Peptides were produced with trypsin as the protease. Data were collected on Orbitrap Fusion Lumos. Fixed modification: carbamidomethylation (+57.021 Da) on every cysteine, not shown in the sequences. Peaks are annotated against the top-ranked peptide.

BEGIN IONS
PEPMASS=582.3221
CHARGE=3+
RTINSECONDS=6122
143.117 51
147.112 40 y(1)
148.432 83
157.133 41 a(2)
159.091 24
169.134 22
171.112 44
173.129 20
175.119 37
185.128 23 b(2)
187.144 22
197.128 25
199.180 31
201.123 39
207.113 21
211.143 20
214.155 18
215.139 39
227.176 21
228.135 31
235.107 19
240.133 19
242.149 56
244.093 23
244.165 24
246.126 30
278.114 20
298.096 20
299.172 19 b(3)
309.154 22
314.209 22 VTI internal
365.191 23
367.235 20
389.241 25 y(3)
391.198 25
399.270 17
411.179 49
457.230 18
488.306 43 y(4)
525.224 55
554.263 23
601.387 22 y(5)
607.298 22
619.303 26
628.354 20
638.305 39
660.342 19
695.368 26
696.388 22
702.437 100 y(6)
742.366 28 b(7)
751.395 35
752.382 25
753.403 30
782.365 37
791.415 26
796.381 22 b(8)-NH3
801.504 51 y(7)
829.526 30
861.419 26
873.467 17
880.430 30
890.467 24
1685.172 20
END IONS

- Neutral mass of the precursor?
  A neutral mass of 1743.944 Da follows from (m/z − 1.00728) × 3.

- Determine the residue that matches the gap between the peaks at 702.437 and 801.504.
  A residue mass of 99.068, that of valine (V), matches the observed gap of 99.067.

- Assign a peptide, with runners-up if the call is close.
  1. ALNSLNEAMVTIVLEK (confident, 99%)

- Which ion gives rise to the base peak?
  The peak at m/z 702.437 belongs to y(6), i.e. the last 6 residues (TIVLEK), charge 1+.